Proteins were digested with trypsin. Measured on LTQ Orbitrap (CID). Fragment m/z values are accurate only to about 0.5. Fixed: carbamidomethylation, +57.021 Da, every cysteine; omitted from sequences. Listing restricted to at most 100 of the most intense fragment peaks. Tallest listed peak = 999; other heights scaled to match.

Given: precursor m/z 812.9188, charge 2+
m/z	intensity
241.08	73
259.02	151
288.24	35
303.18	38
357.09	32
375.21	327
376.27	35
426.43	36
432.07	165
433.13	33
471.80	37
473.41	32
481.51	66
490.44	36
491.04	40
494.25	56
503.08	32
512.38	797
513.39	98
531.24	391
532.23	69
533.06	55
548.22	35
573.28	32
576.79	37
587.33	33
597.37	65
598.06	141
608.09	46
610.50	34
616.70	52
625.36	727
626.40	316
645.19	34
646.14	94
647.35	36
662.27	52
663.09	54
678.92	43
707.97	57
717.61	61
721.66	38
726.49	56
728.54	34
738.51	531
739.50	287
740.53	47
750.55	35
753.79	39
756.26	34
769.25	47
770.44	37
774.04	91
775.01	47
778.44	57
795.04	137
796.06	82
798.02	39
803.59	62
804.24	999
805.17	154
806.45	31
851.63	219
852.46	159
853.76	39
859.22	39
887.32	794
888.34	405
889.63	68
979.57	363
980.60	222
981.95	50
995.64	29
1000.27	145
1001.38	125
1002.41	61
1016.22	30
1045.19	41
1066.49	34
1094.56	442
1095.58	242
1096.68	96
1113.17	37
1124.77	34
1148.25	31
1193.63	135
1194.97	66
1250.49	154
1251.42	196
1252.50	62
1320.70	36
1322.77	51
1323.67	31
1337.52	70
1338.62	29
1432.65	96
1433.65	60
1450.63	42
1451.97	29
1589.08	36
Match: [+42.0106]-MEEADRILIHSLR
Confidence: strong
Theoretical neutral mass: 1623.8403 Da
Error: -10.6 ppm
Share of listed intensity explained: 56%
Bond coverage: 10 of 12
Neutral mass: 1623.823 Da
Fragment assignments: 288.24 is y2 | 303.18 is b2 | 357.09 is y3-H2O | 375.21 is y3 | 376.27 is y3 isotope | 432.07 is b3 | 433.13 is b3 isotope | 494.25 is y4-H2O | 503.08 is b4 | 512.38 is y4 | 513.39 is y4 isotope | 625.36 is y5 | 626.40 is y5 isotope | 738.51 is y6 | 739.50 is y6 isotope | 756.26 is b6-H2O | 774.04 is b6 | 775.01 is b6 isotope | 804.24 is parent-H2O²⁺ | 851.63 is y7 | 887.32 is b7 | 888.34 is b7 isotope | 1000.27 is b8 | 1193.63 is y10 | 1250.49 is b10 | 1320.70 is b11-NH3 | 1322.77 is y11 | 1323.67 is y11 isotope | 1337.52 is b11 | 1338.62 is b11 isotope | 1432.65 is b12-H2O | 1450.63 is b12